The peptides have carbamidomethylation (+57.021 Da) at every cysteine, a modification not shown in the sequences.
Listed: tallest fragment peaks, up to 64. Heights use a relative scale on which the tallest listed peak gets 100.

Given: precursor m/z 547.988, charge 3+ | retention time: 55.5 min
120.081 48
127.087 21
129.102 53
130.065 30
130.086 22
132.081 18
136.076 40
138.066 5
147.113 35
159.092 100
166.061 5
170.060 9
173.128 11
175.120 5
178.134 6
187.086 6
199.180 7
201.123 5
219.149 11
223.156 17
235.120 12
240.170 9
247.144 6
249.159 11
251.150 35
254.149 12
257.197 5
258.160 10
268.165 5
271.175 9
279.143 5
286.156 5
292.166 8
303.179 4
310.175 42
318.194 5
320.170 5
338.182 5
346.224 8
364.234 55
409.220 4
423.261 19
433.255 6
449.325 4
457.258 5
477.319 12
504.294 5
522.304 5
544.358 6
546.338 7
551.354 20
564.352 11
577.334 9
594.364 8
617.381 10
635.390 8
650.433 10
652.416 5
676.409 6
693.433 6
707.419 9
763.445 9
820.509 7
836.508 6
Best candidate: LLHLSAQWVK[Carbamyl]LYK
How sure: 90%
Alternatives: none close
Elemental formula: C79H124N20O18 | Calculated monoisotopic mass: 1640.9402 Da | Matched intensity: 66% | Bonds covered: 10 of 12 | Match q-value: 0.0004 | Precursor neutral mass: 1640.942 Da
Matched peaks:
  129.102 y1-H2O
  130.086 y1-NH3
  136.076 Imm-Y
  147.113 y1
  159.092 Imm-W
  173.128 internal LS-CO
  199.180 a2
  201.123 internal LS
  223.156 internal LH-CO
  251.150 internal LH
  258.160 internal WV-CO
  271.175 internal VK[Carbamyl]
  286.156 internal WV
  292.166 y2-H2O
  310.175 y2
  318.194 b6(2+)
  320.170 internal HLS-H2O
  338.182 internal HLS
  346.224 b3-H2O
  364.234 b3
  409.220 internal HLSA
  423.261 y3
  449.325 a4
  457.258 internal WVK[Carbamyl]
  477.319 b4
  504.294 y7(2+)
  546.338 b5-H2O
  564.352 b5
  577.334 y4-NH3
  594.364 y4
  617.381 b6-H2O
  635.390 b6
  676.409 y5-NH3
  693.433 y5
  763.445 b7

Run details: The sample was digested using trypsin. The technique used to fragment the peptides was HCD.